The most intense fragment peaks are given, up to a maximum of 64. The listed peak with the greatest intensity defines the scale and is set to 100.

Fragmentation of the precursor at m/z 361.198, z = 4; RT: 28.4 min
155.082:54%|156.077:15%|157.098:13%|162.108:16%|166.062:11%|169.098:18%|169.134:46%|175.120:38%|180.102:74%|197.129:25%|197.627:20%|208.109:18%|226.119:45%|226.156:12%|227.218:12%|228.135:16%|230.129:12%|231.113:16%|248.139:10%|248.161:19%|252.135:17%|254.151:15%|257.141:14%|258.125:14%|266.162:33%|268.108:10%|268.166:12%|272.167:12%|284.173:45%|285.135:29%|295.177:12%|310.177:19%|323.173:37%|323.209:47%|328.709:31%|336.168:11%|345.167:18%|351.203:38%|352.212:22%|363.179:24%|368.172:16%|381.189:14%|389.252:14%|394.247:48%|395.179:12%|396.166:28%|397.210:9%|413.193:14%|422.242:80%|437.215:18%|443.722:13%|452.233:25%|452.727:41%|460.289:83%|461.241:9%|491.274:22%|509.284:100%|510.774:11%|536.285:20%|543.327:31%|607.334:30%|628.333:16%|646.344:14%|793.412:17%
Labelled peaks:
* 169.10 = b2
* 208.11 = b3-H2O
* 226.12 = b3
* 252.14 = int. PGP
* 254.15 = int. GPV
* 266.16 = y2-H2O
* 284.17 = y2
* 295.18 = a4
* 323.17 = b4
* 351.20 = int. PGPV
* 363.18 = int. HPQ
* 394.25 = a5
* 397.21 = y6++
* 413.19 = int. QFH
* 422.24 = b5
* 452.73 = y7-NH3++
* 461.24 = y7++
* 491.27 = y4-H2O
* 509.28 = y4
* 510.77 = y8++
* 646.34 = y5
* 793.41 = y6
First choice: APGPVVQFHPQHK (confident, 99%)
PTMs: none; Formula: C67H100N20O16; Calculated monoisotopic mass: 1440.7626 Da; Matched intensity: 41%; Backbone bonds with an ion: 9 of 12; Protein's organism: Danio rerio; Residues whose order the peaks leave open: A1-P2, P10-Q11, H12-K13

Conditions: Taxon: Danio rerio. Anti-GFP agarose immunoprecipitation from oocyte or embryo lysates, on-bead tryptic digestion; nanoLC (PepMap C18, 120 min gradient) on Orbitrap Exploris 480 or Orbitrap Eclipse with FAIMS, data-dependent acquisition. Digestion enzyme: trypsin. Fragment ions were generated by HCD.